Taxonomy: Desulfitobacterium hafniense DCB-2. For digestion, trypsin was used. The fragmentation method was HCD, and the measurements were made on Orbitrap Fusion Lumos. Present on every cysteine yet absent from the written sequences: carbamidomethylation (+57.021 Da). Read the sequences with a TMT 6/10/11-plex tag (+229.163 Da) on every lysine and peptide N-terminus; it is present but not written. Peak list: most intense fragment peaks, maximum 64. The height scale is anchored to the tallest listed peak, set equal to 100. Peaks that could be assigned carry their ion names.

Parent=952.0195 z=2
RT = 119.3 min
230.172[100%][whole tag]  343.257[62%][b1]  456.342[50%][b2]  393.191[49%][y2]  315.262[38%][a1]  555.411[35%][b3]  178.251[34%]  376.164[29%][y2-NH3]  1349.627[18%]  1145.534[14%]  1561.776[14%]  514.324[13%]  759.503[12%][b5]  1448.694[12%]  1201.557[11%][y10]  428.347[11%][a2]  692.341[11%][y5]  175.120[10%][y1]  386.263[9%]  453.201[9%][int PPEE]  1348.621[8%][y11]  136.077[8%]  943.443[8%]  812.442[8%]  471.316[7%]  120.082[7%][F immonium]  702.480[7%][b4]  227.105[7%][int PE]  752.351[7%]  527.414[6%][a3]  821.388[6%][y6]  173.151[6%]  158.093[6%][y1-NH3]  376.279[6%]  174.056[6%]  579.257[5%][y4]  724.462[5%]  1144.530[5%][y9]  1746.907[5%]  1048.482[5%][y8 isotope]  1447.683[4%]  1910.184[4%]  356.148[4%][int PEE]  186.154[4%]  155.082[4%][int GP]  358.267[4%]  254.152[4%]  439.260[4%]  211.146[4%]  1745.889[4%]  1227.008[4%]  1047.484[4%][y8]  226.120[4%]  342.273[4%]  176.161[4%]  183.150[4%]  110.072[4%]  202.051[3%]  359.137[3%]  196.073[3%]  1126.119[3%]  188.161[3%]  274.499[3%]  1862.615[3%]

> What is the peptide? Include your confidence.
IIVFGPPEELADW[Dioxidation]R
Estimated confidence: strong, 90%
Alternatives: none

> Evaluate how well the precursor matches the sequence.
Theoretical m/z = 952.0118, thus error = +8.1 ppm.